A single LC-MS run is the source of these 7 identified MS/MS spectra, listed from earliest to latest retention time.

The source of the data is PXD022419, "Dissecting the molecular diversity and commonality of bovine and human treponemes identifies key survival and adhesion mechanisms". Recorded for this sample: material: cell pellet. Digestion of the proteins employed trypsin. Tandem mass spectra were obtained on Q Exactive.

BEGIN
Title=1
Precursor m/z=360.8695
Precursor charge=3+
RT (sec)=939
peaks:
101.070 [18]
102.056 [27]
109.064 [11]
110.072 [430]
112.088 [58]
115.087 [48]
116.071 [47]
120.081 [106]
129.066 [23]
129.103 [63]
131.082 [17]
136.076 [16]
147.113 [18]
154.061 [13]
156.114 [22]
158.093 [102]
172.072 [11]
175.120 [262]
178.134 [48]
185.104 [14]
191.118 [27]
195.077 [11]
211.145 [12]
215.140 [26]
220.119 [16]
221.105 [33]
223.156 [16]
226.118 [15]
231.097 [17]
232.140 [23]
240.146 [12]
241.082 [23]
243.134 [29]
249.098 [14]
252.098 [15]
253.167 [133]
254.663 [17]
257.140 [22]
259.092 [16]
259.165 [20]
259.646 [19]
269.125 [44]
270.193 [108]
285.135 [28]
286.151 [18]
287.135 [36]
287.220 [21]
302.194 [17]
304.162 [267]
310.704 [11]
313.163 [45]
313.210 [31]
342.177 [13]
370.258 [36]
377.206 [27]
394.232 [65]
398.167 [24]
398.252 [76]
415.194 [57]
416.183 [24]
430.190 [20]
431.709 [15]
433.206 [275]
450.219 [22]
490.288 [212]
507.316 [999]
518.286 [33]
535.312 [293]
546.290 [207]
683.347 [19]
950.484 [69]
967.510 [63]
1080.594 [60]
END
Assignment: IRQHLEER
Probability correct: 99%
Formula: C45H77N17O14
Mass error: +2.8 ppm
Residues whose order the peaks leave open: none
Peak labels:
101.07 immonium Q
102.06 immonium E
110.07 immonium H
112.09 immonium R-NH3
158.09 y1-NH3+
175.12 y1+
191.12 b3-NH3++
215.14 int. LE-CO
231.10 int. EE-CO
241.08 int. EE-H2O
243.13 int. LE
253.17 b2-NH3+
259.09 int. EE
259.65 b4-NH3++
270.19 b2+
286.15 y2-H2O+
287.14 y2-NH3+
304.16 y2+
342.18 y5++
370.26 a3+
398.25 b3+
415.19 y3-H2O+
416.18 y3-NH3+
433.21 y3+
507.32 a4+
518.29 b4-NH3+
535.31 b4+
546.29 y4+
683.35 y5+
950.48 y7-NH3+
967.51 y7+
1080.59 p+

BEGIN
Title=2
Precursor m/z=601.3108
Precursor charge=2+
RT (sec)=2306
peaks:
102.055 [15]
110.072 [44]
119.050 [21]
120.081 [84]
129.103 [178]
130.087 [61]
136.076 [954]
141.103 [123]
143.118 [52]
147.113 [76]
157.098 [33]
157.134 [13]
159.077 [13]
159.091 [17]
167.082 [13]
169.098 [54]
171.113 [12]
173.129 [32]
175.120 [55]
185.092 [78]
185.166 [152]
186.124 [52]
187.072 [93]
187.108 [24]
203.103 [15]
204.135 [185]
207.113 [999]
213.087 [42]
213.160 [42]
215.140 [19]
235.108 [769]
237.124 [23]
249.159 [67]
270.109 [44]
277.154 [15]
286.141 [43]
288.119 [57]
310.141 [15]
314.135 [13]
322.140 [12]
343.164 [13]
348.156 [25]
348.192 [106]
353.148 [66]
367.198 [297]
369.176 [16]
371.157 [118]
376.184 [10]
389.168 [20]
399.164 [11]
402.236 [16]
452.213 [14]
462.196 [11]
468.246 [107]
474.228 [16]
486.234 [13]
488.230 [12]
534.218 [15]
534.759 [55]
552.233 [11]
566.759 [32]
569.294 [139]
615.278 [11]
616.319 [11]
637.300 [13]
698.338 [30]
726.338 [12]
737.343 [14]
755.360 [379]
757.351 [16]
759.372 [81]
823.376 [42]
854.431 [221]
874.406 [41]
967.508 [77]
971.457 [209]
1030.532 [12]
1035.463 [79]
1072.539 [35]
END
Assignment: AYLVGETTYGK
Probability correct: 99%
Formula: C55H84N12O18
Mass error: +3.7 ppm
Residues whose order the peaks leave open: A1-Y2
Peak labels:
102.06 immonium E
129.10 y1-H2O+
130.09 y1-NH3+
136.08 immonium Y
147.11 y1+
157.10 int. VG
159.08 int. GE-CO
185.09 int. TT-H2O
185.17 int. LV-CO
186.12 y2-H2O+
187.07 int. GE
187.11 y2-NH3+
203.10 int. TT
204.14 y2+
207.11 a2+
213.16 int. LV
235.11 b2+
249.16 int. YL-CO
270.11 int. GET-H2O
277.15 int. YL
286.14 int. VGE
288.12 int. GET
322.14 int. TYG
348.19 b3+
367.20 y3+
369.18 y7-H2O++
389.17 int. GETT
468.25 y4+
569.29 y5+
698.34 y6+
737.34 y7-H2O+
755.36 y7+
854.43 y8+
967.51 y9+

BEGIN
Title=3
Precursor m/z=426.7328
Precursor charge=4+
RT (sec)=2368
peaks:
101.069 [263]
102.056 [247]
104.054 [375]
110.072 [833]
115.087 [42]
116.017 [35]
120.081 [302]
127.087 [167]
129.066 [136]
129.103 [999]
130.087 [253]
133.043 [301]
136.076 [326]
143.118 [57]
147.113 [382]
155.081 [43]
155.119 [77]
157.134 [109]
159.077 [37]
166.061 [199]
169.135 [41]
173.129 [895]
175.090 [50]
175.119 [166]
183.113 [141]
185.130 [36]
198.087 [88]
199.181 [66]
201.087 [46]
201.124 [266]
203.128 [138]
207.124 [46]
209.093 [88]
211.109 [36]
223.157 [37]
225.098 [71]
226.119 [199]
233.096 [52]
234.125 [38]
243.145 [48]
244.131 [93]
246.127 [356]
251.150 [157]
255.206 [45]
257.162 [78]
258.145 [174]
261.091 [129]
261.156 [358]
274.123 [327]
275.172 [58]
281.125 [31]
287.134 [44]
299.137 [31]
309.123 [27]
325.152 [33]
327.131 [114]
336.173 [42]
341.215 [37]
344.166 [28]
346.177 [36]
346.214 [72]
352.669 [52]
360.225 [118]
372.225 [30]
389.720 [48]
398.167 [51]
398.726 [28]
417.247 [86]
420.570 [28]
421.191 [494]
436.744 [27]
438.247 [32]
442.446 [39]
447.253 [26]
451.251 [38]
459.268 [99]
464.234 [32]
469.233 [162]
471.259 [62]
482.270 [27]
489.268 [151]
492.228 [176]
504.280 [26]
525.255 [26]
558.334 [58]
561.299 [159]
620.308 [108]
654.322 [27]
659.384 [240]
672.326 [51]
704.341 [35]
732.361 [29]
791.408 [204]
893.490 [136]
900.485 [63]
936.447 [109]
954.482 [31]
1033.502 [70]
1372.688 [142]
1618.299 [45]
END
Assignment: SLIHSIC[Carbamidomethyl]PHTVINGR
Probability correct: 99%
Formula: C73H122N24O21S
Mass error: +4.9 ppm
Residues whose order the peaks leave open: S1-L2, H4-C7, I12-G14
Peak labels:
110.07 immonium H
133.04 immonium C(cam)
173.13 a2+
175.12 y1+
183.11 b2-H2O+
201.12 b2+
389.72 y7-H2O++
398.73 y7++
438.25 y8-H2O++
447.25 y8++
459.27 y4+
464.23 y12+++
558.33 y5+
659.38 y6+
893.49 y8+
1372.69 y12-H2O+

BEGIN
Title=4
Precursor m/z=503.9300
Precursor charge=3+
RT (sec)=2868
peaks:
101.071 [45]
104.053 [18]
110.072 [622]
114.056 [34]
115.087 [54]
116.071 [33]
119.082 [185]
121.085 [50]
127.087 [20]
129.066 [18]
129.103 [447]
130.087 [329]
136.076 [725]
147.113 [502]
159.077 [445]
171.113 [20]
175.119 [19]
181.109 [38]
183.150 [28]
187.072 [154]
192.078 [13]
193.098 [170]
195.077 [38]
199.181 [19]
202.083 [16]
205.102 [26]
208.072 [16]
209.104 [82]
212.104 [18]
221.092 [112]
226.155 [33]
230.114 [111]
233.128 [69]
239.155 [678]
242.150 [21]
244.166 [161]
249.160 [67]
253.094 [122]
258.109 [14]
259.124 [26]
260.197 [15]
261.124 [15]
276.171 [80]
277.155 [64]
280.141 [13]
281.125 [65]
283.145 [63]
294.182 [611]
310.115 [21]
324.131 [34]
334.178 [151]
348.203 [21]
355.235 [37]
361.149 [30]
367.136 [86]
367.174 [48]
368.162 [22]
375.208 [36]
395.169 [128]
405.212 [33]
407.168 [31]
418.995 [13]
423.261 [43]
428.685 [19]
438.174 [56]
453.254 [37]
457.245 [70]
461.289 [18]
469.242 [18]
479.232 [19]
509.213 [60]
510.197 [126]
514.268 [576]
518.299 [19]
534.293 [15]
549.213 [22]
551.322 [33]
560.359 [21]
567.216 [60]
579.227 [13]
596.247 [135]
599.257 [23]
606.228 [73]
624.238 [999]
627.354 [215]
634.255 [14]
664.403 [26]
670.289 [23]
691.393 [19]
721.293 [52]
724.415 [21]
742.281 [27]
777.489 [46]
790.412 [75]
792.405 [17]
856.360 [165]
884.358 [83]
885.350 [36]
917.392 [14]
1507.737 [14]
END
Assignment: DASSNTPLHIVMPK
Probability correct: 99%
Formula: C65H108N18O21S
Mass error: +1.6 ppm
Residues whose order the peaks leave open: D1-A2, S3-N5, T6-L8, I10-V11
Peak labels:
104.05 immonium M
110.07 immonium H
129.10 y1-H2O+
130.09 y1-NH3+
147.11 y1+
159.08 a2+
187.07 b2+
226.16 y2-H2O+
244.17 y2+
294.18 y5++
348.20 int. PLH
375.21 y3+
457.25 y4-NH3+
461.29 int. PLHI
518.30 y9++
560.36 int. PLHIV
691.39 int. PLHIVM
724.42 y6+
Likely interfering peptide: DAAHDGGPYIGYFK (3+), giving b3+ 258.11, b4+ 395.17, b5+ 510.20, y4+ 514.27, b6+ 567.22, b7+ 624.24, y5+ 627.35, b8+ 721.29, y6+ 790.41, b9+ 884.36

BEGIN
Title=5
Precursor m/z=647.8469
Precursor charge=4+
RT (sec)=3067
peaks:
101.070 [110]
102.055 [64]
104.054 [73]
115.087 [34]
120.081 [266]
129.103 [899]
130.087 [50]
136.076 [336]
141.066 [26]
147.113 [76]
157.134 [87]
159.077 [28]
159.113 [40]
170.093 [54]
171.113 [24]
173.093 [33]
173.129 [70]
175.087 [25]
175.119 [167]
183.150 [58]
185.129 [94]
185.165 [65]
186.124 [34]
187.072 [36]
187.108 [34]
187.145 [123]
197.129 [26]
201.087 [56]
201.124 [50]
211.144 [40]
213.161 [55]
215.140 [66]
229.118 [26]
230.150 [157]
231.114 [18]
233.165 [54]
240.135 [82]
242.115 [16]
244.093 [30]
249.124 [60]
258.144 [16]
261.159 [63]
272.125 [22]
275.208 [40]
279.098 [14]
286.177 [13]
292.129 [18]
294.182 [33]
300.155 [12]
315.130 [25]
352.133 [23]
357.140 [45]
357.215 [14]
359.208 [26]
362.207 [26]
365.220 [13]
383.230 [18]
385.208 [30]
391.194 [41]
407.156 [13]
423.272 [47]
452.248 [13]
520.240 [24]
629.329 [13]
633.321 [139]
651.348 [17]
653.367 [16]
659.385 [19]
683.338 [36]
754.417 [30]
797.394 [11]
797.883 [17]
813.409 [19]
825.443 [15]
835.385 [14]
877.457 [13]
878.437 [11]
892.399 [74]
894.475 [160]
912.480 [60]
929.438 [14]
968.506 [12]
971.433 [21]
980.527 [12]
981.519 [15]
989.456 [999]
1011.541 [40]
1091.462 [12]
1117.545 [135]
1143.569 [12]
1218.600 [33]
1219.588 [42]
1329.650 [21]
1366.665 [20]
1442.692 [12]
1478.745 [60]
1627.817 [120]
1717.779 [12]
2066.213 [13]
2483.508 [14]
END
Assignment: ADQKPITASVVLFTKPGSDIETDR
Probability correct: 99%
Formula: C113H186N30O39
Mass error: +3.5 ppm
Source protein: Flagellar M-ring protein (fliF, A0A0B7GQF1)
Residues whose order the peaks leave open: A1-D2, K4-I6, S18-D19, T22-D23
Peak labels:
101.07 immonium Q
102.06 immonium E
120.08 immonium F
159.08 a2+
175.12 y1+
187.07 b2+
240.14 int. ASV-H2O
242.12 int. PGS
258.14 int. ASV
286.18 int. ITA
315.13 b3+
357.14 int. PGSD
357.22 int. ASVV
362.21 int. LFT
383.23 int. PITA
391.19 y3+
520.24 y4+
633.32 y5+
653.37 b6+
683.34 y12++
754.42 b7+
825.44 b8+
835.39 y7+
892.40 y8+
894.48 b9-H2O+
912.48 b9+
968.51 y18++
989.46 y9+
1011.54 b10+
1117.55 y10+
1218.60 y11+
1478.75 y13+

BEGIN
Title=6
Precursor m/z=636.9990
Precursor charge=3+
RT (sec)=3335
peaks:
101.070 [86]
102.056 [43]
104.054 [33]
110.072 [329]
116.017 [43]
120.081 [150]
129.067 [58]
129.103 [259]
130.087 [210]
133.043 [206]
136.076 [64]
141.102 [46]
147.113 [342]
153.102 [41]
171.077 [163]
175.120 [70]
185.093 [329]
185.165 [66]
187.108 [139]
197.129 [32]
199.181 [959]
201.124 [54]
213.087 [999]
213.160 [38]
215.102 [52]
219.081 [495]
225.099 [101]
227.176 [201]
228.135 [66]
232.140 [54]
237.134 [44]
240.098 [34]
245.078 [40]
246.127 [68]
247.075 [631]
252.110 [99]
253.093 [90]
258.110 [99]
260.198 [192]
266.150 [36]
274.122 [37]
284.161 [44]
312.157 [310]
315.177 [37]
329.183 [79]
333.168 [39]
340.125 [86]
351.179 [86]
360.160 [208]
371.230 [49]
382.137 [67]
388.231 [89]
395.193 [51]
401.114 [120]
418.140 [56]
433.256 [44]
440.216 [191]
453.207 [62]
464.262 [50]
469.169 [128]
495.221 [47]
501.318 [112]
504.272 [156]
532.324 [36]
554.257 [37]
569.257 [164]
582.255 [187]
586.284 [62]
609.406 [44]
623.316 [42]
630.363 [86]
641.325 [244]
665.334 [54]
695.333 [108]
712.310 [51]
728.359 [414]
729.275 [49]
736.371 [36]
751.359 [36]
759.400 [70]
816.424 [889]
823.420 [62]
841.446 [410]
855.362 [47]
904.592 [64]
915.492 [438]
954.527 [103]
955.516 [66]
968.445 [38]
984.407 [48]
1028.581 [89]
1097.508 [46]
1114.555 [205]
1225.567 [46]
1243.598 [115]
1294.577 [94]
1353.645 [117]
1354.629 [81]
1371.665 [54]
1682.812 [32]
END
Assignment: LLPDVQEC[Carbamidomethyl]ILSHDELK
Probability correct: 99%
Formula: C83H137N21O28S
Mass error: +4.7 ppm
Source protein: D-ribose pyranase (rbsD, A0AAE6IWC7)
Residues whose order the peaks leave open: P3-V5, D13-E14
Peak labels:
101.07 immonium Q
102.06 immonium E
110.07 immonium H
129.10 y1-H2O+
130.09 y1-NH3+
133.04 immonium C(cam)
147.11 y1+
199.18 a2+
227.18 b2+
260.20 y2+
312.16 y5-H2O++
340.13 int. SHD
371.23 y3-H2O+
382.14 int. HDE
418.14 int. QEC[Carbamidomethyl]
440.22 int. PDVQ
453.21 int. LSHD
469.17 int. SHDE
495.22 int. HDEL
504.27 y4+
569.26 int. PDVQE
623.32 y5-H2O+
641.33 y5+
728.36 y6+
841.45 y7+
954.53 y8+
1114.56 y9+
1243.60 y10+
1353.65 y11-H2O+
1354.63 y11-NH3+
1371.67 y11+
1682.81 y14+
Likely interfering peptide: DMLVGEELGVGR (2+), giving y1+ 175.12, y2+ 232.14, b2+ 247.08, b3+ 360.16, y4+ 388.23, y5+ 501.32, y6+ 630.36, y7+ 759.40, y8+ 816.42, y9+ 915.49, y10+ 1028.58

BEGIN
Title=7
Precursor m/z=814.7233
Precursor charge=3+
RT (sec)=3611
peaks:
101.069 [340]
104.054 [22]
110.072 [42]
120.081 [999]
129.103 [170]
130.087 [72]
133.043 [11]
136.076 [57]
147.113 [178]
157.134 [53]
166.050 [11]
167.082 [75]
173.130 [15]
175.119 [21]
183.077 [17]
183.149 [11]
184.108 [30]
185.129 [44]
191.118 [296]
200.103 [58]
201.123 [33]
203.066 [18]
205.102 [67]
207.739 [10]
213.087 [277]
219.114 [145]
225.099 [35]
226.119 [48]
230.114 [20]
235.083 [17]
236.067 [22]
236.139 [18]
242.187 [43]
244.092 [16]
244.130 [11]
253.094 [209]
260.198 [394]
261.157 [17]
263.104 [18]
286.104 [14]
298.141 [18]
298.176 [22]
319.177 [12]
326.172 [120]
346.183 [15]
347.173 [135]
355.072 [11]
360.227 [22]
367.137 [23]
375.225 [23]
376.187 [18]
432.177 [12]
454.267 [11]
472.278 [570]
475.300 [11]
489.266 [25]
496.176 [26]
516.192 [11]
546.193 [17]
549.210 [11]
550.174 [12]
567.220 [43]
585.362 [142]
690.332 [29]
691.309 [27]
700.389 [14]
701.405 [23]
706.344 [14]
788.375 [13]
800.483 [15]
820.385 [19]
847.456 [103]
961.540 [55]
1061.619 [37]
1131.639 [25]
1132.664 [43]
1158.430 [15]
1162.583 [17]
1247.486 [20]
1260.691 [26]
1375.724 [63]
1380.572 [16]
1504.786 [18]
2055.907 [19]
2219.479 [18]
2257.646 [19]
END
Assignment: FAQMSDTQENKDSIFDIPDIK
Probability correct: 99%
Formula: C106H164N26O38S
Mass error: +2.5 ppm
Source protein: Lipoprotein (FUT82_06000, A0A0B7GR82)
Residues whose order the peaks leave open: F1-A2, M4-I14
Peak labels:
104.05 immonium M
120.08 immonium F
129.10 y1-H2O+
130.09 y1-NH3+
147.11 y1+
173.13 int. SI-CO
191.12 a2+
200.10 int. AQ
201.12 int. SI
203.07 int. SD
213.09 int. PD
219.11 b2+
230.11 int. TQ
242.19 y2-H2O+
244.09 int. EN
244.13 int. KD
260.20 y2+
263.10 int. FD
319.18 a3+
326.17 int. DIP
347.17 b3+
375.23 y3+
376.19 int. IFD
432.18 int. SDTQ
454.27 y4-H2O+
472.28 y4+
585.36 y5+
700.39 y6+
847.46 y7+